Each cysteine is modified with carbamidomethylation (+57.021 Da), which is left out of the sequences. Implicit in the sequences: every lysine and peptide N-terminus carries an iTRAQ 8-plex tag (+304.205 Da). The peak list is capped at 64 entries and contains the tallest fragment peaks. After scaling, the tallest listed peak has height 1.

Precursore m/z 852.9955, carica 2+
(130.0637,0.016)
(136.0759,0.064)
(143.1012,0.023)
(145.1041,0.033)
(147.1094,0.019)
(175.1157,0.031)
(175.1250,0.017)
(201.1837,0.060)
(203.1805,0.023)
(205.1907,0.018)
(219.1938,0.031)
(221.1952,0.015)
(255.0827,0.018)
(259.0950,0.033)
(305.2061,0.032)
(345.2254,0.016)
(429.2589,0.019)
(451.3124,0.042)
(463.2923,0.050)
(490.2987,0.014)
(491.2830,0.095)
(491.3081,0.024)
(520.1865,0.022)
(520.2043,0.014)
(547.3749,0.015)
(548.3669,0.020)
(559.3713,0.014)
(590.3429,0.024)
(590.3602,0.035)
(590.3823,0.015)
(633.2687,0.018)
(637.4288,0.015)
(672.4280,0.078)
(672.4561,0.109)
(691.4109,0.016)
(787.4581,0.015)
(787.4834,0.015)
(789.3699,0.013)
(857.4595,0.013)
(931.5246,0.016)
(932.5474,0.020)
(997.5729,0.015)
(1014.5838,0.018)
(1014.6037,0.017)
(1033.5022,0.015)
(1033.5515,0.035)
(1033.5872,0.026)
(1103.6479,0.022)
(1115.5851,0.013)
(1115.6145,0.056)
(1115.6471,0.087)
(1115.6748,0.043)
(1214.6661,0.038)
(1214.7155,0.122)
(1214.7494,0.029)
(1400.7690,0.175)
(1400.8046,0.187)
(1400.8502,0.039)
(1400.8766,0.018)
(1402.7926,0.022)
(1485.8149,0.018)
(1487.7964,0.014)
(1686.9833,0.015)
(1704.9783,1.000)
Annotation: 175.1157 = y1 +R; 345.2254 = y3 +GL; 672.4280 = y6 +LLT; 787.4581 = y7 +D; 1014.6037 = y9 +NL; 1115.6471 = y10 +T; 1214.7155 = y11 +V; 491.2830 = b1 +W; 590.3602 = b2 +V; 691.4109 = b3 +T; 1033.5515 = b6 +NLD; 997.5729 = y9-NH3; 1400.7690 = b10-NH3; 463.2923 = a1
Likeliest peptide: WVTNLDLLTGLR
Confidence in the match: very high, 99%
Lower-ranked matches: none
PTMs: only the fixed ones | Mass error: -6.6 ppm | Explained intensity: 25% | Bonds covered: 7 of 11 | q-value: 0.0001 | Observed mass: 1703.976 Da | Order not shown by the fragments: N4-L5, L7-T9, G10-L11

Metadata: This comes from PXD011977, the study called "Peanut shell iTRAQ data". Organism of origin: Arachis hypogaea. Conditions of this sample: run type: fraction series; material: shell; extract: high-pH reversed-phase peptide fraction; itraq channels: mixed treatment conditions. Proteins were subjected to digestion with trypsin. Mass spectrometer: TripleTOF 5600.